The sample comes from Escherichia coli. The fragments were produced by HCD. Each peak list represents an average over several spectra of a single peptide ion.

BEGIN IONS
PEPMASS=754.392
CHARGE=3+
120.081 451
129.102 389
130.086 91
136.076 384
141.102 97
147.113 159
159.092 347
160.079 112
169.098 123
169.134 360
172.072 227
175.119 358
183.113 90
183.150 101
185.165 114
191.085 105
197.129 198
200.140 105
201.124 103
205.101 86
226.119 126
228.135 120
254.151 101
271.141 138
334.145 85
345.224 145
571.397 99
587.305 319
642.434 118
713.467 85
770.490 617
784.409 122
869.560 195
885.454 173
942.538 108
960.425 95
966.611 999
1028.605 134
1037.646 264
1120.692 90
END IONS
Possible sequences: {"MTDSNTQLSVM[+15.9949]APVGAALLGLR": "70%", "M[+15.9949]TDSNTQLSVMAPVGAALLGLR": "20%"}
Species: Escherichia coli
Fragment annotation (first sequence):
175.119	y1
205.101	a2
228.135	internal VGA
254.151	internal PVG
334.145	internal SVM[+15.9949]
345.224	y3
571.397	y5
642.434	y6
713.467	y7
770.490	y8
869.560	y9
960.425	b9-H2O
966.611	y10
1037.646	y11
1120.692	y12-CH4SO